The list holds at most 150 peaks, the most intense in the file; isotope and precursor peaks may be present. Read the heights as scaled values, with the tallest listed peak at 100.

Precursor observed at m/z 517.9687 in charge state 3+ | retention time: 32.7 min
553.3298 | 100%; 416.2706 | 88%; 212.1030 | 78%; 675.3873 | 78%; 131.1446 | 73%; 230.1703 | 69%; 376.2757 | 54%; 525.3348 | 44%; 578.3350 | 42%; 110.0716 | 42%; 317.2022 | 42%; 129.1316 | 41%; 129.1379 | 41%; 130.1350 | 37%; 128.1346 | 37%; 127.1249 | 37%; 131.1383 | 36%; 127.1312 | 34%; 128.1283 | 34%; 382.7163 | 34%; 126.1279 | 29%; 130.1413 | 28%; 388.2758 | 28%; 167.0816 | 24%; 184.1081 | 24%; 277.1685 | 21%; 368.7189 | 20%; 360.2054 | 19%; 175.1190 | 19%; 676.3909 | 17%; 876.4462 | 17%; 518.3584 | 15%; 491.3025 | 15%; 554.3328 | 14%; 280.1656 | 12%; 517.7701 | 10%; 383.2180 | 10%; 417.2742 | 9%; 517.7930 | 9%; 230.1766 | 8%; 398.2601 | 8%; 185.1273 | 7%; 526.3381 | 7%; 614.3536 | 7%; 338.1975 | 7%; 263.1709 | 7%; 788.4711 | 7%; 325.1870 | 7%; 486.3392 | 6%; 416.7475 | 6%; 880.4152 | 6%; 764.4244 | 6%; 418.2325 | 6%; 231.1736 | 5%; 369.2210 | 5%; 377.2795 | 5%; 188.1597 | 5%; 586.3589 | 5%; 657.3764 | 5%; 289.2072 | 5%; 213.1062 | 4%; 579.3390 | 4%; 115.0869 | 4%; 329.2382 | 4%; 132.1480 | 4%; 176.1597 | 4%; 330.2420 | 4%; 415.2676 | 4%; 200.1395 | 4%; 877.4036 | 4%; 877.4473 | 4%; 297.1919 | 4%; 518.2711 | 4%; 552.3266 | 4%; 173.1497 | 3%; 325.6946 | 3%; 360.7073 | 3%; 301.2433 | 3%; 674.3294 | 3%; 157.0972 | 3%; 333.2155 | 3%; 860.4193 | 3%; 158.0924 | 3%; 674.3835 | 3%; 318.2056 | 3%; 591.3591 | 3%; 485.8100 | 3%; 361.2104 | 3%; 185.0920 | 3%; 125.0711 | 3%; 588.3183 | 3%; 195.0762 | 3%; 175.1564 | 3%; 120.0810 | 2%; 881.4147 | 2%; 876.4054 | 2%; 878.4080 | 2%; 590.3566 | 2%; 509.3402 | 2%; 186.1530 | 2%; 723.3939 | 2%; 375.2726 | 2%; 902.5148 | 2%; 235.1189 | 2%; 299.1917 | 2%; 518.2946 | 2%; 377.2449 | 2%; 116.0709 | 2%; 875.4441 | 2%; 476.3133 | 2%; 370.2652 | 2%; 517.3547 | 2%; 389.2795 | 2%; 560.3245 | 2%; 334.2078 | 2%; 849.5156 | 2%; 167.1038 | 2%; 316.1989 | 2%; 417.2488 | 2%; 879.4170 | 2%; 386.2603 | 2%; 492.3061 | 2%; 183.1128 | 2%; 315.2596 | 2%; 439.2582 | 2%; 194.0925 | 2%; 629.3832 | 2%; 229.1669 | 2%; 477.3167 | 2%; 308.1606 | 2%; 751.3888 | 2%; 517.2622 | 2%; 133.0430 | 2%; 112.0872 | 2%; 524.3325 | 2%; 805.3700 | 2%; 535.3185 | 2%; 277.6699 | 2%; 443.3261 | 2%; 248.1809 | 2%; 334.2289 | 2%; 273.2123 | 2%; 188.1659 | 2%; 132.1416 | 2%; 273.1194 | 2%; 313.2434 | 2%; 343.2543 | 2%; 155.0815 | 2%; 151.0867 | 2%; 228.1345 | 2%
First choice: [+229.1629]-SVHPNLPSDK[+229.1629] 0.99
Molecular formula: C63[13C]8H116N16[15N]2O20 | Intensity explained: 79% | Backbone bonds with an ion: 9 of 9 | Order not fixed by the main ion series: none
What each peak is: y_1 376.2757, y_2 491.3025, y_3 578.3350, y_4 675.3873, y_4²⁺ 338.1975, y_5 788.4711, y_6 902.5148, b_1 317.2022, b_2 416.2706, b_3 553.3298, b_3²⁺ 277.1685, b_4²⁺ 325.6946, b_5 764.4244, b_5²⁺ 382.7163, b_6²⁺ 439.2582, y_3-H2O 560.3245, y_4-H2O 657.3764, b_2-H2O 398.2601, b_3-H2O 535.3185, a_1 289.2072, a_2 388.2758, a_3 525.3348, int. PS-CO 157.0972, int. PS-H2O 167.0816, int. PN-CO 184.1081, int. PS 185.0920, int. NL-CO 200.1395, int. PN 212.1030, int. NL 228.1345, int. HP 235.1189, int. PNL 325.1870, immonium H 110.0716, intact tag 230.1703, reporter ion 126.1279, reporter ion 127.1249, reporter ion 127.1312, reporter ion 128.1283, reporter ion 128.1346, reporter ion 129.1316, reporter ion 129.1379, reporter ion 130.1350, reporter ion 130.1413, reporter ion 131.1383, reporter ion 131.1446, reporter ion iso1 132.1416, reporter ion iso1 132.1480, int. PN iso1 213.1062, intact tag iso1 231.1736, b_3²⁺ iso1 277.6699, b_1 iso1 318.2056, y_1 iso1 377.2795, b_5²⁺ iso1 383.2180, a_2 iso1 389.2795, b_2 iso1 417.2742, y_2 iso1 492.3061, a_3 iso1 526.3381, b_3 iso1 554.3328, y_3 iso1 579.3390, y_4 iso1 676.3909

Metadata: In terms of species, the sample is from Homo sapiens. Experimental condition: run type: fraction series; material: cells; fraction: 7. The enzyme used for digestion was trypsin. The instrument was Q Exactive HF, and the fragmentation method was HCD.